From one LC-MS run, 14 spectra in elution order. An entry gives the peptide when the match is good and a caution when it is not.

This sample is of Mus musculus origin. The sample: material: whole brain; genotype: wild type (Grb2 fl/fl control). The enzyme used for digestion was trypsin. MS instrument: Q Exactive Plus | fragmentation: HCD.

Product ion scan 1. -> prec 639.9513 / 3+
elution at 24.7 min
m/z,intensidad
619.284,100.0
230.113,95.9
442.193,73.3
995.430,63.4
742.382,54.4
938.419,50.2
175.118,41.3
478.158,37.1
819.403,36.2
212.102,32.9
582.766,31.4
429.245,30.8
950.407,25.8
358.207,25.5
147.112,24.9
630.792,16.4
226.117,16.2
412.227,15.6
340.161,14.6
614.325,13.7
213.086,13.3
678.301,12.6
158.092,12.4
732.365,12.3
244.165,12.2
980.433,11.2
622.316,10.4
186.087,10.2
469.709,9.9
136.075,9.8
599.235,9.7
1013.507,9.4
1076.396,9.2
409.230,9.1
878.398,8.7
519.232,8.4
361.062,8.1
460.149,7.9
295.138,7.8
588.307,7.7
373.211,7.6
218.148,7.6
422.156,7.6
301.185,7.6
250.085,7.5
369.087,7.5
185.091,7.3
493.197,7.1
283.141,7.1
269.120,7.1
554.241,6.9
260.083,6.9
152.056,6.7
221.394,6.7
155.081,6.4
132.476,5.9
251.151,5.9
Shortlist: {"TM(ox)GGDPQNSGDVGAGQAGPGK via the M+1 peak": "probable, 90%"}
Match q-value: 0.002
Protein match: Capping protein inhibiting regulator of actin like (Cracdl, E9Q3M9)
Protein's organism: Mus musculus
Matched peaks: y1 (147.112), b2-CH4SO (185.091), GAG internal (186.087), GPG internal (212.102), AGP internal (226.117), AGPG internal (283.141), y3 (301.185), PQN internal (340.161), y4 (358.207), y5 (429.245), b5-H2O (460.149), b5 (478.158), PQNSGD internal (599.235), y7 (614.325), y9 (742.382), y12 (1013.507), b11 (1076.396)

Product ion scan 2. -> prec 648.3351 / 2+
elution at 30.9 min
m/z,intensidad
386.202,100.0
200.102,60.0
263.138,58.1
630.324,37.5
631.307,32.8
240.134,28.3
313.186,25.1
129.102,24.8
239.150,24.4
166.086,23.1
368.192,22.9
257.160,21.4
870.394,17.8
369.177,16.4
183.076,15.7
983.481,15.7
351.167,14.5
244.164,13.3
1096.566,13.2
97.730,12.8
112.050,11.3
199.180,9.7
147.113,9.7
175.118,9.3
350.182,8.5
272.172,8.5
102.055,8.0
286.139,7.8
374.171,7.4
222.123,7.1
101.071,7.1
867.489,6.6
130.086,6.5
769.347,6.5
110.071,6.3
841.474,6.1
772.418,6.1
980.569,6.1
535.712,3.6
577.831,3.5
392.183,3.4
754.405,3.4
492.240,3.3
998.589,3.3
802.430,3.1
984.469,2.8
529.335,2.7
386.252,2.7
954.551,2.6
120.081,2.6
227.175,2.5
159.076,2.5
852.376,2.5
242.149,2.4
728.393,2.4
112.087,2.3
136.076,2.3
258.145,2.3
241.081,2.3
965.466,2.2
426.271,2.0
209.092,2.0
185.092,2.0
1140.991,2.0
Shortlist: {"AQIITEKTS(ph)PK": "favoured, 75%", "AQIITEKT(ph)SPK": "outside chance, 20%"}
The peaks do not settle the modification site.
Protein match: Reticulon-4 (Rtn4, Q99P72)
Protein's organism: Mus musculus
Matched peaks (first sequence): immonium Q (101.071), immonium E (102.055), y1-H2O (129.102), y1-NH3 (130.086), y1 (147.113), b2-NH3 (183.076), b2 (200.102), y2 (244.164), b3 (313.186), b4 (426.271), y8^2+ (492.240), y6 (769.347), y7-H3PO4 (772.418), y7-H2O (852.376), b8-H2O (867.489), y7 (870.394), y8-H2O (965.466), y8 (983.481), y9-H3PO4 (998.589), y9 (1096.566)

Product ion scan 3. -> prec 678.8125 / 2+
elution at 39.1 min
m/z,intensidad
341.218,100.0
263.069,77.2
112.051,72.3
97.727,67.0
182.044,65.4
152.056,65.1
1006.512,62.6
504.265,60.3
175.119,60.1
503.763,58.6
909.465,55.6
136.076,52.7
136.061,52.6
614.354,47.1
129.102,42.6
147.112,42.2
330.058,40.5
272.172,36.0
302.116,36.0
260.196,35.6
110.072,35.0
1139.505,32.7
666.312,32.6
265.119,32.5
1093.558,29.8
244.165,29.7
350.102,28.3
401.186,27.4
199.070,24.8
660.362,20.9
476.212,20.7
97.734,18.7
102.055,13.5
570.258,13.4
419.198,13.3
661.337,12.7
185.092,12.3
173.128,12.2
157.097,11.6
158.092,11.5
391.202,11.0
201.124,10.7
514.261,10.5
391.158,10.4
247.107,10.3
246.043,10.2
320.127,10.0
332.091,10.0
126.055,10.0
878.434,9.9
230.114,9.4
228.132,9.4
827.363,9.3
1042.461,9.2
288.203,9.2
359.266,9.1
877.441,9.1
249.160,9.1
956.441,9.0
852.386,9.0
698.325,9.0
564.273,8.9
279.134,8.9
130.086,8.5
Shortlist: {"DM(ox)SPPEGDVAPPK via the M+1 peak": "secure, 99%"}
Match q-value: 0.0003
Protein match: Capping protein inhibiting regulator of actin like (Cracdl, E9Q3M9)
Protein's organism: Mus musculus
Matched peaks: immonium E (102.055), y1-H2O (129.102), y1-NH3 (130.086), y1 (147.112), b2-CH4SO (199.070), y2 (244.165), b2 (263.069), b3-H2O (332.091), y3 (341.218), b3 (350.102), y10^2+ (503.763), y10^2+ iso1 (504.265), y9 (909.465), y10 (1006.512), y11 (1093.558)

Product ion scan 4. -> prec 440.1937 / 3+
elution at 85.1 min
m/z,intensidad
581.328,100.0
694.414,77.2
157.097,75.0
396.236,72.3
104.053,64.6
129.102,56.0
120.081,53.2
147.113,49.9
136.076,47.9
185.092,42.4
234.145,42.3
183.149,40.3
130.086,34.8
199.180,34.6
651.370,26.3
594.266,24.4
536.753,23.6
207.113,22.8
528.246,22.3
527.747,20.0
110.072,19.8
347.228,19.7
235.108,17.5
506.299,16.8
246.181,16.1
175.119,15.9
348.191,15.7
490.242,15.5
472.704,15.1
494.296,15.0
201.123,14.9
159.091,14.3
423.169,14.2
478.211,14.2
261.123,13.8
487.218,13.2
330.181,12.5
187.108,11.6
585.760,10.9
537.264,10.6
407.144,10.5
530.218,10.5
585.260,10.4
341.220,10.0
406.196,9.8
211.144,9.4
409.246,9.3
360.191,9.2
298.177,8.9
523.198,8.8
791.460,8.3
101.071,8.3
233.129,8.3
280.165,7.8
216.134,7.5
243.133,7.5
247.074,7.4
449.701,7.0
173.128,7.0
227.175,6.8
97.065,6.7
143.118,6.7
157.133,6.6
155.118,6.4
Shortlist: {"MDVGGLSDPYVK, carrying a calcium ion in place of two protons (+37.947 Da) at an undetermined site": "probable, 90%"}
Matched peaks: immonium M (104.053), y1-H2O (129.102), y1-NH3 (130.086), immonium Y (136.076), y1 (147.113), y2 (246.181), b2 (247.074), PYV internal (360.191), y3 (409.246), y8-H2O^2+ (449.701), y9-H2O^2+ (478.211), y9^2+ (487.218), y4 (506.299), y10-H2O^2+ (527.747), y10-H2O^2+ iso1 (528.246), y10^2+ (536.753), y11-H2O^2+ (585.260), y11-H2O^2+ iso1 (585.760), y11^2+ (594.266)

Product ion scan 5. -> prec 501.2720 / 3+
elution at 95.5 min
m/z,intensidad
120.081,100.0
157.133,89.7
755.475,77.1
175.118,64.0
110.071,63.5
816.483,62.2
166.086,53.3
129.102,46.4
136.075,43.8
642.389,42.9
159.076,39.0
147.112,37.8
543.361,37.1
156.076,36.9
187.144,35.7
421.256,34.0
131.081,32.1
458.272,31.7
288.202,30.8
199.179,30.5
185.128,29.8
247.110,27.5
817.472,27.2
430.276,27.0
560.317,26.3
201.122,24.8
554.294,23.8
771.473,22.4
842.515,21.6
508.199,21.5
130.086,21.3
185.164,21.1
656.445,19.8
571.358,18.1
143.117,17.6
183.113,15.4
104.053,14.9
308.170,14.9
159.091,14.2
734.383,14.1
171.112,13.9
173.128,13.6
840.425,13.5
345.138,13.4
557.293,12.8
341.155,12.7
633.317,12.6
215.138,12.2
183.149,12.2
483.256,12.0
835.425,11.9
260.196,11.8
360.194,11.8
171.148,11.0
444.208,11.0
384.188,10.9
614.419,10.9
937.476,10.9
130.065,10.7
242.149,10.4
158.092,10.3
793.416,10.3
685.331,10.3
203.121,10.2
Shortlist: {"HGLLPSETIAVVEH": "probable, 90%"}
Precursor mass error: +0.4 ppm
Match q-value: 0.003
Protein match: Pyridoxal phosphate homeostasis protein (Plpbp, Q9Z2Y8)
Protein's organism: Mus musculus
Matched peaks: immonium H (110.071), y1 (156.076), b3 (308.170), y3 (384.188), b4 (421.256), y4 (483.256), y5 (554.294), b7 (734.383), b8 (835.425)

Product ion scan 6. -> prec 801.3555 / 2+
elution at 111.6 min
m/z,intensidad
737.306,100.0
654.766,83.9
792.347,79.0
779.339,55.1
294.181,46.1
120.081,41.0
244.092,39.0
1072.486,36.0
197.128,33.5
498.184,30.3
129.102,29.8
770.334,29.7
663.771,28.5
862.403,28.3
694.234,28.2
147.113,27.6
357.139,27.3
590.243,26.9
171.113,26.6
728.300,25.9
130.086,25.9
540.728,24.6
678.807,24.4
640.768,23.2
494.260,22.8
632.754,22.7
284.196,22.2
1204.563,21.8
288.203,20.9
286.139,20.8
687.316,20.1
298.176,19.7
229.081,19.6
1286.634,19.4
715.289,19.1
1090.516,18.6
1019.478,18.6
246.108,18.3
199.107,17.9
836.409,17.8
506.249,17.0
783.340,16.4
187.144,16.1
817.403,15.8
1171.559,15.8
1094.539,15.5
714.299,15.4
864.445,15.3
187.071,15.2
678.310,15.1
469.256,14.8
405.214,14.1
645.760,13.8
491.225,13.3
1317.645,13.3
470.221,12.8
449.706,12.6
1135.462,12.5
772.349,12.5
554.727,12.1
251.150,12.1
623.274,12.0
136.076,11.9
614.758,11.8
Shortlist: no confident match

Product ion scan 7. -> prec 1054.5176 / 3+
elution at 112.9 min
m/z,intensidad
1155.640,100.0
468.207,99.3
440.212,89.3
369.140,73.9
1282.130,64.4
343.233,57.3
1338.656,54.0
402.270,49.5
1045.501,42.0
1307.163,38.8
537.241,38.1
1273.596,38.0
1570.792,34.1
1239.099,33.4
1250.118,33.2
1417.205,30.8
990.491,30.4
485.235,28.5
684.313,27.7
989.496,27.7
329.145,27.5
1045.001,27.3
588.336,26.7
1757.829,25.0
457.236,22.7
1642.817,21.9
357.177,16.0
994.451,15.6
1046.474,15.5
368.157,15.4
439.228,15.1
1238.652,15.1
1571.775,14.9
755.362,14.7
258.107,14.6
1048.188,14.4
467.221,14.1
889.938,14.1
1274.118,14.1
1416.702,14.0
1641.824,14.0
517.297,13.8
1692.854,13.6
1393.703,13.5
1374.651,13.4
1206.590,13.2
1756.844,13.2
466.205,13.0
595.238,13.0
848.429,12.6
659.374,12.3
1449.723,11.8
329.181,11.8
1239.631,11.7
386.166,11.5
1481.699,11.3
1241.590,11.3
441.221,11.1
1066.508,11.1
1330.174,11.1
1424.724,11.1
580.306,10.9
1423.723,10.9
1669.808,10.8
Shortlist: {"QAEGVLSSQEYVLSHTEM(ox)PGTLQAADAAIK via the M+1 peak": "probable, 90%"}
Protein match: Spectrin beta chain (Sptbn2, Q68FG2)
Protein's organism: Mus musculus
Matched peaks: QE internal (258.107), b3 (329.145), AEGV internal (357.177), b4-H2O (368.157), b4-NH3 (369.140), b4 (386.166), y4 (402.270), LSHT internal (439.228), a5 (457.236), b5-H2O (467.221), b5-NH3 (468.207), b5 (485.235), y5 (517.297), b6-H2O (580.306), y6 (588.336), y7 (659.374), b8-NH3 (755.362), b18-H2O^2+ (994.451), precursor-H2O^3+ (1048.188), y12 (1155.640), y24-CH4SO^2+ (1250.118), b12-H2O (1273.596), y24^2+ (1282.130), y25^2+ (1338.656), y27^2+ (1416.702), y27^2+ iso1 (1417.205), y16 (1669.808), y17-CH4SO (1692.854), y17 (1756.844)

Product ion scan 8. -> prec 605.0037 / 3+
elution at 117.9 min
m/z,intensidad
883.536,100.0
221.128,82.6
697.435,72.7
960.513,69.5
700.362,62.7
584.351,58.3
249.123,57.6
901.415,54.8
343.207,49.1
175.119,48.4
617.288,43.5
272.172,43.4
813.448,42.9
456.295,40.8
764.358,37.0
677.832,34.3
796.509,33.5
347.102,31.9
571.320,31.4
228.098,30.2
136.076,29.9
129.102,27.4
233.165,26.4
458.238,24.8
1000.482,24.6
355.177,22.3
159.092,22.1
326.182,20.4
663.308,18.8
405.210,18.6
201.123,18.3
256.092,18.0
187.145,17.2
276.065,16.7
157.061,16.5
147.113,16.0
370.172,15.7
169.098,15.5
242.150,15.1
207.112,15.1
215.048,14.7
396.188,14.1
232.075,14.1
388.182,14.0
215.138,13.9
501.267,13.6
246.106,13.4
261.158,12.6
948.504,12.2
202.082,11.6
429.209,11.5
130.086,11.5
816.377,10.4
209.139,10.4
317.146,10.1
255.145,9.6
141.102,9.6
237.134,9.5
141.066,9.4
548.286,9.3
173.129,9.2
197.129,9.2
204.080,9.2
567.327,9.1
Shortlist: {"SSAAALSNNLSVLQLPAR via the M+1 peak": "probable, 95%"}
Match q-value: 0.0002
Protein match: WD repeat-containing protein 54 (Wdr54, Q9R0D8)
Protein's organism: Mus musculus
Matched peaks: b2-H2O (157.061), y1 (175.119), b3-H2O (228.098), b3 (246.106), b4 (317.146), y3-NH3 (326.182), y3 (343.207), b5-H2O (370.172), b5 (388.182), LSNN internal (429.209), y4 (456.295), b6 (501.267), y5-NH3 (567.327), y5 (584.351), y6 (697.435), y7 (796.509), b9 (816.377), y8 (883.536)

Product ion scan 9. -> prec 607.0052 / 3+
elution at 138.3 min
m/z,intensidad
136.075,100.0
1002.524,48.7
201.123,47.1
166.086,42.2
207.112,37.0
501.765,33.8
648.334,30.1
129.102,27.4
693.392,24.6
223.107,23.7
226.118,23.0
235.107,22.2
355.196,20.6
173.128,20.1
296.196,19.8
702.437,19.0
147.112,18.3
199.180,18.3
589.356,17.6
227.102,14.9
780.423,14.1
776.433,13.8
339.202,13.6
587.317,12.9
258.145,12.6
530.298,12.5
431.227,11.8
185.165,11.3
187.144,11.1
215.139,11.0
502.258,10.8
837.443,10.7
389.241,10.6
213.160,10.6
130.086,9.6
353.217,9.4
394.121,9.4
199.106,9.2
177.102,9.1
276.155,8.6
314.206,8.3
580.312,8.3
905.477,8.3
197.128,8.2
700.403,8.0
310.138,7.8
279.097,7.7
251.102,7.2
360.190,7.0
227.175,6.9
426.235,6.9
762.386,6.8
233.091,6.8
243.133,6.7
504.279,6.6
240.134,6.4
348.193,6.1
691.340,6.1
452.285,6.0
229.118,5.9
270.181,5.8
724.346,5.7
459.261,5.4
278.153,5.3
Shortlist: {"AYLTVLGVPEKPQISGF": "secure, 99%"}
Precursor mass error: +0.6 ppm
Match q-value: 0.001
Protein match: Cell adhesion molecule 2 (Cadm2, Q8BLQ9)
Protein's organism: Mus musculus
Matched peaks: immonium Y (136.075), y1 (166.086), TV-CO internal (173.128), VL-CO internal (185.165), LT-CO internal (187.144), VP internal (197.128), PE-CO internal (199.106), TV internal (201.123), a2 (207.112), VL internal (213.160), LT internal (215.139), y2 (223.107), PQ internal (226.118), PE internal (227.102), b2 (235.107), EK-H2O internal (240.134), EK internal (258.145), VLG internal (270.181), LTV-H2O internal (296.196), y3 (310.138), LTV internal (314.206), PQI internal (339.202), b3 (348.193), PEK internal (355.196), PQIS internal (426.235), b4-H2O (431.227), y9^2+ (501.765), b5-H2O (530.298), PEKPQ internal (580.312), y6 (648.334), PEKPQI internal (693.392), b7-H2O (700.403), y7 (776.433), y8 (905.477), y9 (1002.524)

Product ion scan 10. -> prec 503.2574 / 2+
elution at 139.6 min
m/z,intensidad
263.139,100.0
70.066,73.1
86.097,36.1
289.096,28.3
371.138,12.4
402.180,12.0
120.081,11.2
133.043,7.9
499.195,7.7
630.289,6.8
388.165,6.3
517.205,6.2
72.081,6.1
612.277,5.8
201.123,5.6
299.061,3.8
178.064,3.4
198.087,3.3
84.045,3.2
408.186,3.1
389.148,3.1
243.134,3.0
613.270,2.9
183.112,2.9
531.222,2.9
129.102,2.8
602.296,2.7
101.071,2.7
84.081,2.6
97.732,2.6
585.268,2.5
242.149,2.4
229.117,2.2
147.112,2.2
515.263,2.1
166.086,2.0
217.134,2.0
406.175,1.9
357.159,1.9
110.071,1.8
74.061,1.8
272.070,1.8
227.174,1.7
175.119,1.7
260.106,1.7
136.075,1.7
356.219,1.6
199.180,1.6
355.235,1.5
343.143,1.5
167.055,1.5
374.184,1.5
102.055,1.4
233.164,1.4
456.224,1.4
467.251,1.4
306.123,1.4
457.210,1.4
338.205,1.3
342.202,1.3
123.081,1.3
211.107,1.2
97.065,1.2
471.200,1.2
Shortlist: {"EVC(cam)QLLPF": "secure, 99%"}
Precursor mass error: +0.1 ppm
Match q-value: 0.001
Protein match: Neurochondrin (Ncdn, Q9Z0E0)
Protein's organism: Mus musculus
Matched peaks: immonium P (70.066), immonium V (72.081), immonium E-H2O (84.045), immonium L/I (86.097), immonium Q (101.071), a1 (102.055), immonium F (120.081), immonium C(cam) (133.043), y1 (166.086), LL-CO internal (199.180), a2 (201.123), b2-H2O (211.107), LL internal (227.174), b2 (229.117), QL internal (242.149), VC(cam) internal (260.106), y2 (263.139), C(cam)Q internal (289.096), QLL internal (355.235), b3-H2O (371.138), VC(cam)Q internal (388.165), b3 (389.148), C(cam)QL internal (402.180), b4-H2O (499.195), C(cam)QLL internal (515.263), b4 (517.205), a5 (602.296), b5-H2O (612.277), b5 (630.289)

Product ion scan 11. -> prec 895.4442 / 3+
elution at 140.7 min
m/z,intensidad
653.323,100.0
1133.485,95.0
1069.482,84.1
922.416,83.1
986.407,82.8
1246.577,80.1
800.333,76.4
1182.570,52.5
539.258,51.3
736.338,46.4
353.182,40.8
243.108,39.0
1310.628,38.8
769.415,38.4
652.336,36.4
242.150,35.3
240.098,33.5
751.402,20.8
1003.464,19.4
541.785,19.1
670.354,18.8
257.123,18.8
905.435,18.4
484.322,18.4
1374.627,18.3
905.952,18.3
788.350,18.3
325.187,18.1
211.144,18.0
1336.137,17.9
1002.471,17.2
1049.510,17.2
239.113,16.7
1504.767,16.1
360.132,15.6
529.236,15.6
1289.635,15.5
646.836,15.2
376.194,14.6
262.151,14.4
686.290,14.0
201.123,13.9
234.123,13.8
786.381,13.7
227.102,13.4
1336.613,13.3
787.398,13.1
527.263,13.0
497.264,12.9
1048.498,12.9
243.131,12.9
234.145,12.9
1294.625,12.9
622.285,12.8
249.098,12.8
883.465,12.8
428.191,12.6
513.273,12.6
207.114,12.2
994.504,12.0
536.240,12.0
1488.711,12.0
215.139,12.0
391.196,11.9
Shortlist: {"QQISNVVNQANLQLFWNM(ox)YNSR via the M+1 peak": "secure, 98%"}
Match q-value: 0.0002
Protein match: Protein NDRG4 (Ndrg4, Q8BTG7)
Protein's organism: Mus musculus
Matched peaks: IS internal (201.123), b2-H2O (239.113), b2-NH3 (240.098), QI internal (242.150), NQ internal (243.108), b2 (257.123), y2 (262.151), b3-NH3 (353.182), y3 (376.194), NQAN internal (428.191), y4 (539.258), b6-H2O (652.336), b6-NH3 (653.323), b6 (670.354), y5 (686.290), y6-CH4SO (736.338), b7-H2O (751.402), b7 (769.415), y6 (800.333), b8 (883.465), y7-CH4SO (922.416), y7 (986.407), b9-NH3 (994.504), y17-NH3^2+ (1048.498), y8-CH4SO (1069.482), y8 (1133.485), y9-CH4SO (1182.570), y9 (1246.577), y10-CH4SO (1310.628), y10 (1374.627)

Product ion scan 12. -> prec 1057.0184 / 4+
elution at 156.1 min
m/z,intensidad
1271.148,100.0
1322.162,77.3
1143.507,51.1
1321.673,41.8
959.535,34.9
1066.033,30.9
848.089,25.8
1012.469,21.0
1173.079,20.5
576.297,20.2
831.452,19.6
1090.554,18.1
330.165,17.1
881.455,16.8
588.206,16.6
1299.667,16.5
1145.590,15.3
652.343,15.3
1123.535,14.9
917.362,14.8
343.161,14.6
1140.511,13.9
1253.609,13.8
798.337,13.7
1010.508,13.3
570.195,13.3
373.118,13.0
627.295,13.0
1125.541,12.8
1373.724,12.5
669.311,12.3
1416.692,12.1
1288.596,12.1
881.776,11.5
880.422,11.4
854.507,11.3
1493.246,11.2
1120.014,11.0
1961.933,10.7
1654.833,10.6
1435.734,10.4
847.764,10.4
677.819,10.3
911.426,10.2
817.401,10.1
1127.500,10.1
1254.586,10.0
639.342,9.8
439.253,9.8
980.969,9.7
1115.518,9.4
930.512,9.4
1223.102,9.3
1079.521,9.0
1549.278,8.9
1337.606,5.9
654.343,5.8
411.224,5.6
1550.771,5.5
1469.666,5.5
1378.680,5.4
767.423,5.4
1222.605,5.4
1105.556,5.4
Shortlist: {"SLEPC(cam)DNTPIIDNITPVVDGISAEKEKYDEEITSLYR via the M+1 peak": "favoured, 75%", "SLEPC(cam)DNTPIIDN(deam)ITPVVDGISAEKEKYDEEITSLYR": "outside chance, 10%"}
A deamidated peptide is hard to tell from a heavier isotope of the unmodified one.
Matched peaks (first sequence): b3 (330.165), IDN internal (343.161), PC(cam)D internal (373.118), PVVD internal (411.224), PIID internal (439.253), PC(cam)DNT internal (588.206), y5 (639.342), y22^3+ (847.764), y7 (881.455), b8 (917.362), y16^2+ (980.969), y8 (1010.508), y18^2+ (1066.033), y19^2+ (1123.535), y9 (1125.541), b10 (1127.500), y20^2+ (1173.079), y21^2+ (1222.605), y21^2+ iso1 (1223.102), y22^2+ (1271.148), y10 (1288.596), y23^2+ (1321.673), b12-H2O (1337.606), y11 (1416.692), b13 (1469.666), y27^2+ (1549.278), b18-NH3 (1961.933)

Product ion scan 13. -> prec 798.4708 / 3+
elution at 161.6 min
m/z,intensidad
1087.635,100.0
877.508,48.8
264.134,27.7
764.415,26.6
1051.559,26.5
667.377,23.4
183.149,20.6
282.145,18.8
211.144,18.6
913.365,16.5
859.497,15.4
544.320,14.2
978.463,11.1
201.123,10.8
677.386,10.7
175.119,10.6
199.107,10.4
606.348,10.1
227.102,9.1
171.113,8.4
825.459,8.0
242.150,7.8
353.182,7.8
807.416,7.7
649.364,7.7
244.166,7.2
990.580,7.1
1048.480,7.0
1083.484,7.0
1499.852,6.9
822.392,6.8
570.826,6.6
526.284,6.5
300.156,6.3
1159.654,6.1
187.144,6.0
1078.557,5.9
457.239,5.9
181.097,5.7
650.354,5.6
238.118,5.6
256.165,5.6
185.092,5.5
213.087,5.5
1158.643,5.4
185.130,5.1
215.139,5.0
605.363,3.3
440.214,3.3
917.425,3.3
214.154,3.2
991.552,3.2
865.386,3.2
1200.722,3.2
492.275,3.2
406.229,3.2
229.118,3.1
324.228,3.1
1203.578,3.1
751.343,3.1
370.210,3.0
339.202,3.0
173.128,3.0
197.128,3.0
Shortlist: no peptide assigned

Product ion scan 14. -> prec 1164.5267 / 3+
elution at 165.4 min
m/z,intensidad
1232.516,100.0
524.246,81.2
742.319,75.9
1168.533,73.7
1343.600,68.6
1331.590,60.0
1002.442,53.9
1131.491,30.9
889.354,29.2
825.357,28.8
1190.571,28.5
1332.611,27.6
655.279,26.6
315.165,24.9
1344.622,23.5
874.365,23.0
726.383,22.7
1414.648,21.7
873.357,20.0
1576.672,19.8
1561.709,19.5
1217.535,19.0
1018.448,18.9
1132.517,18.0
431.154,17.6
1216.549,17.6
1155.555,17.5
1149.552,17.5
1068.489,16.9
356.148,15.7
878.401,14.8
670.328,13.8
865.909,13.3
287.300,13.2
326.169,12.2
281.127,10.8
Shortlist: {"SNLFEDATSALVTGQSYENMVTEIM(ox)SMGYER via the M+2 peak": "probable, 90%"}
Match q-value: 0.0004
Protein match: UV excision repair protein RAD23 homolog B (Rad23b, P54728)
Protein's organism: Mus musculus
Matched peaks: b3 (315.165), y4 (524.246), y5 (655.279), y6 (742.319), y7-CH4SO (825.357), b8 (878.401), y7 (889.354), y8 (1002.442), b10-H2O (1018.448), y9 (1131.491), b11-NH3 (1132.517), b11 (1149.552), y10-CH4SO (1168.533), y10 (1232.516), y11 (1331.590), b13-NH3 (1332.611), y13 (1576.672)